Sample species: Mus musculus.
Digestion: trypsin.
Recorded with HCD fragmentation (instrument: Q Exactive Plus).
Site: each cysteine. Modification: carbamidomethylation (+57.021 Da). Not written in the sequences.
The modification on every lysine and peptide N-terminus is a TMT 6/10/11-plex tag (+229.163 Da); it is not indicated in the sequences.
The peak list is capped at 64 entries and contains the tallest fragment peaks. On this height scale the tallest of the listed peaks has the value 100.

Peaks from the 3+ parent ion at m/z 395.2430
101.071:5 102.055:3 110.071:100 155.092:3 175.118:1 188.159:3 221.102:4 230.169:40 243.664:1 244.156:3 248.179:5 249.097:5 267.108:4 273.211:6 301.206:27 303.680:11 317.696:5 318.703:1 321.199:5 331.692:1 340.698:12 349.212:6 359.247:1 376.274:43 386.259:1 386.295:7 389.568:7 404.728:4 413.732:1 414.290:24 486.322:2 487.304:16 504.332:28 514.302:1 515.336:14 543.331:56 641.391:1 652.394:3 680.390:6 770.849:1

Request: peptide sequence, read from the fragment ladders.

The neutral mass calculated from the precursor m/z 395.2430 and charge 3+ is 1182.707 Da.

From a start of water plus a proton (19.018), the y ions read from the C-terminal end:
y1 376.274: +357.256 = K(+229.16)
y 504.332: +128.058 = a gap that could be Q, or A + G
y 641.391: +137.059 = H
How far from the last y ion to MH+? 542.32 = a stretch that the mass alone does not identify

b series from the N-terminal end, starting value H+ (1.007):
b1 301.206: +300.199 = A with the terminal +229.16
b2 414.290: +113.084 = L/I
b3 543.331: +129.041 = tentatively E
b4 680.390: +137.059 = H
Step from the final b ion to the whole peptide (MH+ - H2O): 485.31 = a gap that could be K(+229.16) + Q

Putting the steps together: AL[129.041]H[128.058]K. This is not a full sequence. I and L are not distinguished.

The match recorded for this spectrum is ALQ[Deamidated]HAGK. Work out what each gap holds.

129.041: Q[Deamidated], 129.043 by calculation
128.058: AG, 128.059 by calculation
Whole peptide: calculated 1182.713 Da, measured 1182.707.

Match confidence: almost certain, 98%
Fragment matches:
mz,ion
376.274,y1
504.332,y3
641.391,y4
321.199,y4++
301.206,b1
414.290,b2
543.331,b3
680.390,b4
340.698,b4++
404.728,b6++
359.247,y1-NH3
486.322,y3-H2O
487.304,y3-NH3
244.156,y3-NH3++
331.692,b4-H2O++
273.211,a1
386.295,a2
515.336,a3
652.394,a4
389.568,parent-NH3+++
267.108,internal Q[Deamidated]H
110.071,imm H
230.169,tag ion